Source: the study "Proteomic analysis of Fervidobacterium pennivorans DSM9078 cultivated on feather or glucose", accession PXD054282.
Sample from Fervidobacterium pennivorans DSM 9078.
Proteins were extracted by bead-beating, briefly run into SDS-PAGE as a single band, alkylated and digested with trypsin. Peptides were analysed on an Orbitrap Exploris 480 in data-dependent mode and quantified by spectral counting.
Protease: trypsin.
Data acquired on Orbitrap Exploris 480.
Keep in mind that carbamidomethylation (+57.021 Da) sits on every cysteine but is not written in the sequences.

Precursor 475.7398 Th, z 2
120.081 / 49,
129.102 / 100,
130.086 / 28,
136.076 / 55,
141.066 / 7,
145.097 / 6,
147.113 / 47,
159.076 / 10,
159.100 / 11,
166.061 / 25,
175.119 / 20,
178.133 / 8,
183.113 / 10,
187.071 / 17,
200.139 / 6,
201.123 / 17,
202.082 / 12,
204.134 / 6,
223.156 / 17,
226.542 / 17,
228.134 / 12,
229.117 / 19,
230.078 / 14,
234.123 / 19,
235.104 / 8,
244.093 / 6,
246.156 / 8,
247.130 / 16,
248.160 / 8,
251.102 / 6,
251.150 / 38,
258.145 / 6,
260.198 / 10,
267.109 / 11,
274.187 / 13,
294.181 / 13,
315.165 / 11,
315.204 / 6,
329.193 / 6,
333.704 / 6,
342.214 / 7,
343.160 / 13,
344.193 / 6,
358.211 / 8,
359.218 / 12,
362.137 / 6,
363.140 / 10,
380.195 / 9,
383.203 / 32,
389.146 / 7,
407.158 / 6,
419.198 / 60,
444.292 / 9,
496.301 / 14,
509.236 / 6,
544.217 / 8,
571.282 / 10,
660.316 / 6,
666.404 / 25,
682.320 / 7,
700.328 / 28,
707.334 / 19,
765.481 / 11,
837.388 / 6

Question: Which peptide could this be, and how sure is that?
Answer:
#1 LHEYNFK (confidence 99%)

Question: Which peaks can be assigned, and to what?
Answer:
- immonium F, 120.081
- y1-H2O, 129.102
- y1-NH3, 130.086
- immonium Y, 136.076
- y1, 147.113
- a2, 223.156
- b2, 251.150
- y2, 294.181
- b3, 380.195
- int. EYN-H2O, 389.146
- int. EYN, 407.158
- y6++, 419.198
- int. HEYN, 544.217
- y4, 571.282
- y5-H2O, 682.320
- y5, 700.328
- y6, 837.388

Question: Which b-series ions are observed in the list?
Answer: b2 and b3.